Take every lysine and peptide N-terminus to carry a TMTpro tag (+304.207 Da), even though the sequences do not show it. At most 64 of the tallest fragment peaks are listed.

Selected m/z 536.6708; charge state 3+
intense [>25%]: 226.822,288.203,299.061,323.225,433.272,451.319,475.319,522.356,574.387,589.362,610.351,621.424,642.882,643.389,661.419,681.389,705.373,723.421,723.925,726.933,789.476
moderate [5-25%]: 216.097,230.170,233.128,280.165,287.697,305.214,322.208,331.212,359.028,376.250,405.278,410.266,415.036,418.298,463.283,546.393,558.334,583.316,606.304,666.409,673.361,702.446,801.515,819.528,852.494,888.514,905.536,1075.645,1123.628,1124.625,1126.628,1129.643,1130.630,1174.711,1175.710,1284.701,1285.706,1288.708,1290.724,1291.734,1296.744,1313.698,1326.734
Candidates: {"LGVSQPTVAK": 0.99}
Mods: only the fixed ones
Molecular formula: C60[13C]14H128N14[15N]4O20
Precursor mass error: +0.1 ppm
Bonds covered: 8 of 9
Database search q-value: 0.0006
What each peak is: 451.319 y1; 522.356 y2; 621.424 y3; 819.528 y5; 410.266 y5++; 418.298 b1; 475.319 b2; 574.387 b3; 661.419 b4; 789.476 b5; 801.515 y5-H2O; 558.334 y8-H2O++; 546.393 a3; 305.214 whole tag

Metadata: The enzyme used for digestion was trypsin. These spectra were measured on Orbitrap Fusion Lumos.